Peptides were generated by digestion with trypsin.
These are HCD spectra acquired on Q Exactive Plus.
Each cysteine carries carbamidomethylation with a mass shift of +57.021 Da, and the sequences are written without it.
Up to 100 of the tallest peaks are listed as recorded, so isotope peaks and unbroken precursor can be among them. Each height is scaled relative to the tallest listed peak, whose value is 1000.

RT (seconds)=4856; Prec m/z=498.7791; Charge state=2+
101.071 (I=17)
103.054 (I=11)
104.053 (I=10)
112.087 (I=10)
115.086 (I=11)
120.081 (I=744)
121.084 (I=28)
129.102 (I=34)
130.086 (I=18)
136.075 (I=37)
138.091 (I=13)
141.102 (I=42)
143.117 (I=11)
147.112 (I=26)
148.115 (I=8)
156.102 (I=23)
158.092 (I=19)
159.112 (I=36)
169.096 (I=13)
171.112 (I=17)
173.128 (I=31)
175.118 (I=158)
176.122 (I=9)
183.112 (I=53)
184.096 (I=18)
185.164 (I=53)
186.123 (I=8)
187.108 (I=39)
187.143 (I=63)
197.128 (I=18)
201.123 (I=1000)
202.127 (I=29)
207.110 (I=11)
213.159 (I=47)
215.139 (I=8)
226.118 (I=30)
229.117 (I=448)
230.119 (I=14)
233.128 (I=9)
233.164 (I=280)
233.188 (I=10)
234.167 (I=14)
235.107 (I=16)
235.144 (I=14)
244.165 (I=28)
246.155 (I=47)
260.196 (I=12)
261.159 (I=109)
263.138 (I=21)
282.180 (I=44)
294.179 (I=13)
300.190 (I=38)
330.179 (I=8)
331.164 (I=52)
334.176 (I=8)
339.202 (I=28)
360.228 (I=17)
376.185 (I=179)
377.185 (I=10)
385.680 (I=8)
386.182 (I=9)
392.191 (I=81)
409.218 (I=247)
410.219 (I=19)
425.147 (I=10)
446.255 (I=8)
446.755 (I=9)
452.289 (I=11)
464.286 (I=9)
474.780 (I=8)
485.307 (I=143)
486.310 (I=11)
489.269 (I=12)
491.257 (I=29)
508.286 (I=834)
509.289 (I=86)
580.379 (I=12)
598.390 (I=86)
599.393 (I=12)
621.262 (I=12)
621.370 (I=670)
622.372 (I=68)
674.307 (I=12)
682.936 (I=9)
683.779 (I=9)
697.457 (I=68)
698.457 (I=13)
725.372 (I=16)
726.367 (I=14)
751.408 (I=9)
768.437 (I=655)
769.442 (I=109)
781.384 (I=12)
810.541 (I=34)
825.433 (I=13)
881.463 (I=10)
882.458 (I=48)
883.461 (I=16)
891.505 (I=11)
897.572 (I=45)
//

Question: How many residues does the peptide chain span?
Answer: Number of residues: 8.

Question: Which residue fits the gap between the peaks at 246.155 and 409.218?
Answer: Observed 163.063, residue mass 163.063, matched to tyrosine (Y).

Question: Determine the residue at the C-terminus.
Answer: Arginine, i.e. R.

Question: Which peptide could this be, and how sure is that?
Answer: DLFIVYAR (prob. 99%)

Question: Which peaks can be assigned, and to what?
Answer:
ion	m/z
Imm-R-17	112.087
Imm-F	120.081
Imm-F isotope	121.084
Imm-Y	136.075
y1-17	158.092
y1	175.118
y1 isotope	176.122
internal-IV-28	185.164
a2	201.123
a2 isotope	202.127
internal-YA-28	207.110
internal-IV	213.159
b2	229.117
b2 isotope	230.119
internal-LF-28	233.164
internal-LF-28 isotope	234.167
internal-YA	235.107
internal-VY-28	235.144
y2	246.155
internal-LF	261.159
internal-VY	263.138
internal-VYA	334.176
internal-FIV	360.228
b3	376.185
b3 isotope	377.185
y3-17	392.191
y3	409.218
y3 isotope	410.219
b4	489.269
y4-17	491.257
y4	508.286
y4 isotope	509.289
y5	621.370
y5 isotope	622.372
y6	768.437
y6 isotope	769.442